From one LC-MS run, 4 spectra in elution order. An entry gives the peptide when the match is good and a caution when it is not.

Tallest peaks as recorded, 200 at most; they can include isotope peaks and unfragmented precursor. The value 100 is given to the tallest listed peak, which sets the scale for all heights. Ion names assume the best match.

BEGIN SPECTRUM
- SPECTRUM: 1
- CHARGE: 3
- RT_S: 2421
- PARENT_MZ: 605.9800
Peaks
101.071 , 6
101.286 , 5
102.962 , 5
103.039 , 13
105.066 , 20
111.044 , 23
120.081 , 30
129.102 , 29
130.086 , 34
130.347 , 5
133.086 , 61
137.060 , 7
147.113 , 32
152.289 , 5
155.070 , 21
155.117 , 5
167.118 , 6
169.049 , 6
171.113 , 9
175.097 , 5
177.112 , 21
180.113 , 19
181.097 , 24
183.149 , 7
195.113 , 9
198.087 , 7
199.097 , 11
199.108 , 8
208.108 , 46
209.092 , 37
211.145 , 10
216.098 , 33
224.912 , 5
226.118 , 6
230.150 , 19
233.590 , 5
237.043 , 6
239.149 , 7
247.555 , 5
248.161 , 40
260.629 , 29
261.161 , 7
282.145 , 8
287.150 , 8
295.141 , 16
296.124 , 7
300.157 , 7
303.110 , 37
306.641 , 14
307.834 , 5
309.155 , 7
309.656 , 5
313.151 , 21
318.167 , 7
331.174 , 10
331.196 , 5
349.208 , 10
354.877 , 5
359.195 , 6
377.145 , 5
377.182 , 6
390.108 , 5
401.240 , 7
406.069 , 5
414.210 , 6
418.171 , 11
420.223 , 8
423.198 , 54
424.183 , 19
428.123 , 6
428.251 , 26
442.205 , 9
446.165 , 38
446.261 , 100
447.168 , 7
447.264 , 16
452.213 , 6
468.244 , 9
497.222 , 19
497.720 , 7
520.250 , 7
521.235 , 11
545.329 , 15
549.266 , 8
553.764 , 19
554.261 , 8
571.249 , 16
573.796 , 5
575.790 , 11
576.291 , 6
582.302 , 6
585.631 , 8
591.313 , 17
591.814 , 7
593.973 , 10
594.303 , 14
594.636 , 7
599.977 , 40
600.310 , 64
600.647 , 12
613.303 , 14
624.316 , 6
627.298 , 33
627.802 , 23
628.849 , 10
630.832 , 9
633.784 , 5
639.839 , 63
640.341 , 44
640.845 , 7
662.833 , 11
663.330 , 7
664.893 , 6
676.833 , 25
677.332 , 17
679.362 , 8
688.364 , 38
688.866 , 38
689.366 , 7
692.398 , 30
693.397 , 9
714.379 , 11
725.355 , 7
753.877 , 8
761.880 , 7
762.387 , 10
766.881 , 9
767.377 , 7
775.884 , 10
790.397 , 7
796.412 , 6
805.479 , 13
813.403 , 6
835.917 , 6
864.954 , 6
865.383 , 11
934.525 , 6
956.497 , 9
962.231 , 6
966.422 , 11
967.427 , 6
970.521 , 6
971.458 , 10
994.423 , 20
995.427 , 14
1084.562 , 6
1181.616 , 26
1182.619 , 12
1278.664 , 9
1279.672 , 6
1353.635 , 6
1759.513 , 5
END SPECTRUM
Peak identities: 147.113: y1 +K | 248.161: y2 +T | 349.208: y3 +T | 446.261: y4 +P | 545.329: y5 +V | 692.398: y6 +F | 805.479: y7 +I | 956.497: y8 +E[+21.9819] | 1084.562: y9 +Q | 1181.616: y10 +P | 591.313: y10^2+ | 1278.664: y11 +P | 639.839: y11^2+ | 688.364: y12^2+ +P | 226.118: b2 +QP | 313.151: b3 +S | 129.102: y1-H2O | 130.086: y1-NH3 | 230.150: y2-H2O | 331.196: y3-H2O | 428.251: y4-H2O | 582.302: y10-H2O^2+ | 630.832: y11-H2O^2+ | 679.362: y12-H2O^2+ | 835.917: y15-NH3^2+ | 208.108: b2-H2O | 209.092: b2-NH3 | 295.141: b3-H2O | 296.124: b3-NH3 | 423.198: b4-H2O | 424.183: b4-NH3 | 520.250: b5-H2O | 521.235: b5-NH3 | 994.423: b9-NH3 | 1353.635: b12-NH3 | 101.071: a1 | 599.977: p-H2O^3+ | 600.310: p-NH3^3+ | 167.118: int(PP-CO) | 171.113: int(PT-CO) | 181.097: int(PT-H2O) | 195.113: int(PP) | 198.087: int(SQ-H2O) | 199.108: int(PT) | 216.098: int(SQ) | 261.161: int(IF) | 282.145: int(PTT-H2O) | 300.157: int(PTT) | 377.145: int(PQE[+21.9819]) | 420.223: int(QPPP) | 571.249: int(PPPQE[+21.9819]) | 120.081: imm. F | 447.264: y4 iso1 | 591.814: y10^2+ iso1 | 600.647: p-NH3^3+ iso1 | 640.341: y11^2+ iso1 | 640.845: y11^2+ iso2 | 688.866: y12^2+ iso1 | 689.366: y12^2+ iso2 | 693.397: y6 iso1 | 995.427: b9-NH3 iso1 | 1182.619: y10 iso1 | 1279.672: y11 iso1
Likeliest peptide: QPSQPPPQEIFVPTTK with a sodium ion in place of a proton (+21.982 Da) (unlocalised)
How sure: very likely, 90%
Close rivals: -

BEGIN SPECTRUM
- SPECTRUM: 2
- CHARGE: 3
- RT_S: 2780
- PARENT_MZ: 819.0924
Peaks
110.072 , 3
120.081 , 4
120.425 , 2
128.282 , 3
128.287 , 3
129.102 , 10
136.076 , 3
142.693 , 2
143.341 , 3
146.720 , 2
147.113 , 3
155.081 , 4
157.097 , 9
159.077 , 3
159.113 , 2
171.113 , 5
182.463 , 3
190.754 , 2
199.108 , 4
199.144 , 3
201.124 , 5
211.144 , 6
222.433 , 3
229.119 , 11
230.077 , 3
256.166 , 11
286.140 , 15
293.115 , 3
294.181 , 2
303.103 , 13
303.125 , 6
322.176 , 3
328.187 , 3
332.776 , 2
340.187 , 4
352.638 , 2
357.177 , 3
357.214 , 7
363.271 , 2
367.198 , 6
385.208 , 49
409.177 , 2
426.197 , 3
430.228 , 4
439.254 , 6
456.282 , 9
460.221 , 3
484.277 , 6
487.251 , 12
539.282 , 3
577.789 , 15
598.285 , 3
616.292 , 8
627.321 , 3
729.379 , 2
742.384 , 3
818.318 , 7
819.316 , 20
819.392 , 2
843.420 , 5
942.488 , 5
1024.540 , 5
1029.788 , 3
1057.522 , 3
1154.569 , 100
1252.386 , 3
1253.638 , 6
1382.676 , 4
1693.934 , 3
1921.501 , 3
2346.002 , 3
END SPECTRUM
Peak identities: no ion series assigned
Likeliest peptide: unidentified

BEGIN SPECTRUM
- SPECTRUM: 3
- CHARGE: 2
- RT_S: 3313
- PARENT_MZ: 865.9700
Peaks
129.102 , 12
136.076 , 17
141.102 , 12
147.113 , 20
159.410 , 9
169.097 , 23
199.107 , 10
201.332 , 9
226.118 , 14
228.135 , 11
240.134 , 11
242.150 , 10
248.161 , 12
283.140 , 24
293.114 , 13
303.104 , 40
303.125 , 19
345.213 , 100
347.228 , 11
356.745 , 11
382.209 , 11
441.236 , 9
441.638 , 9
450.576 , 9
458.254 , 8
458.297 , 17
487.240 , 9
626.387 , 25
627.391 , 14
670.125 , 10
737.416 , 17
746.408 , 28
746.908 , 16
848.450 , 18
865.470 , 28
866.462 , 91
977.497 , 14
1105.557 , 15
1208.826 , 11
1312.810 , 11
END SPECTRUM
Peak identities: 147.113: y1 +K | 248.161: y2 +T | 345.213: y3 +P | 458.297: y4 +L | 626.387: y6 +PA | 746.408: y14^2+ | 169.097: b2 +AP | 240.134: b3 +A | 977.497: b10 | 1105.557: b11 +Q | 129.102: y1-H2O | 737.416: y7-NH3 | 141.102: a2 | 199.107: int(PT) | 226.118: int(QP) | 228.135: int(QV) | 242.150: int(IQ) | 283.140: int(PGQ) | 382.209: int(PGQV) | 627.391: y6 iso1 | 746.908: y14^2+ iso1
Likeliest peptide: APAPGQVQDIQPALPTK
How sure: very likely, 90%
Close rivals: -
Formula: C77H127N21O24
Intensity explained: 55%
Cleavages seen: 8 of 16
Cleavage: one end was not made by the enzyme

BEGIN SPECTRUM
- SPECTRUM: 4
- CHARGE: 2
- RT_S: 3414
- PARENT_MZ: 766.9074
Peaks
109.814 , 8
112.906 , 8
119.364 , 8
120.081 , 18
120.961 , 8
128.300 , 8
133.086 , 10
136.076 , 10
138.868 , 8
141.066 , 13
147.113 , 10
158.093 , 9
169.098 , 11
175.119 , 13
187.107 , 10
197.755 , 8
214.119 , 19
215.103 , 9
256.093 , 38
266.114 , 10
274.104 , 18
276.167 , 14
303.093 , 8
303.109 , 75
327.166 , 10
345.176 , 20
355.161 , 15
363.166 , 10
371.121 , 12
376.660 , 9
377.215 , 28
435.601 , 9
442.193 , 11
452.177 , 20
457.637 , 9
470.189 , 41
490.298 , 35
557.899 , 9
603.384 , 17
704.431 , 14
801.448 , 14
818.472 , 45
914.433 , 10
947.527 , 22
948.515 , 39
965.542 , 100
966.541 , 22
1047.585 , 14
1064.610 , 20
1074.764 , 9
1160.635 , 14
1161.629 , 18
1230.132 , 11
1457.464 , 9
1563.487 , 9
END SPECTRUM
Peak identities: 175.119: y1 +R | 276.167: y2 +T | 377.215: y3 +T | 490.298: y4 +L | 603.384: y5 +I | 704.431: y6 +T | 818.472: y7 +N | 965.542: y8 +F | 1064.610: y9 +V | 141.066: b2 +GT[-18.0106] | 256.093: b3 +D | 355.161: b4 +V | 158.093: y1-NH3 | 801.448: y7-NH3 | 947.527: y8-H2O | 948.515: y8-NH3 | 1047.585: y9-NH3 | 1160.635: y10-H2O | 1161.629: y10-NH3 | 452.177: b5-NH3 | 327.166: a4 | 187.107: int(DV-CO) | 214.119: int(VN) | 215.103: int(DV) | 363.166: int(FNT) | 120.081: imm. F | 966.541: y8 iso1
Likeliest peptide: GT[-18.0106]DVNVFNTILTTR
How sure: toss-up, 45%
Close rivals: GTD[-18.0106]VNVFNTILTTR (long shot, 20%)

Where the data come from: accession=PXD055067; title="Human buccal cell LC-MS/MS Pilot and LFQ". This sample is of Homo sapiens origin. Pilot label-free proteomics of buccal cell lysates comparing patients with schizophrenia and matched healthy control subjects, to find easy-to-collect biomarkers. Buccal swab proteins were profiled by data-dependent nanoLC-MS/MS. Recorded for this sample: material: buccal epithelial cells; clinical group: healthy control. The digest was prepared with trypsin. Fragmentation was carried out by HCD, with Q Exactive HF-X as the instrument.